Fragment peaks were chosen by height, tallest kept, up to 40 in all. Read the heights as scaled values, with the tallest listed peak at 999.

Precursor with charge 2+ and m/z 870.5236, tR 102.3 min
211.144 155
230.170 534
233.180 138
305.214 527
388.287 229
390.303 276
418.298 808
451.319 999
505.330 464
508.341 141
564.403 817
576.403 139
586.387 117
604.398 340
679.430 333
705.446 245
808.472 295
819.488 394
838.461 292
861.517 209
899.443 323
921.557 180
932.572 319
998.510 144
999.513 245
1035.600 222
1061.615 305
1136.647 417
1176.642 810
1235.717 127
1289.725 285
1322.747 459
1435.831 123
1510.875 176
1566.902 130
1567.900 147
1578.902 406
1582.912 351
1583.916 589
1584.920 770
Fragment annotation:
451.319 y1 +K[+304.2071]
564.403 y2 +L
679.430 y3 +D
808.472 y4 +E
921.557 y5 +L
1035.600 y6 +N
1136.647 y7 +T
1235.717 y8 +V
1322.747 y9 +S
418.298 b1 +[+304.2071]-L
505.330 b2 +S
604.398 b3 +V
705.446 b4 +T
819.488 b5 +N
932.572 b6 +L
1061.615 b7 +E
1176.642 b8 +D
1289.725 b9 +L
586.387 b3-H2O
390.303 a1
576.403 a3
861.517 precursor-H2O++
305.214 tag ion
Best match: [+304.2071]-LSVTNLEDLK[+304.2071], almost certain, 99%
Monoisotopic mass: 1739.0326 Da
Precursor mass error: +0.0 ppm
Matched intensity: 65%
Taxon: Homo sapiens

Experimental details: Taxon: Homo sapiens. The sample: strain: GSC456; material: glioblastoma stem cells; health: glioblastoma; fraction: 04. Protease: trypsin. Note that the data were acquired on Orbitrap Fusion Lumos with HCD fragmentation.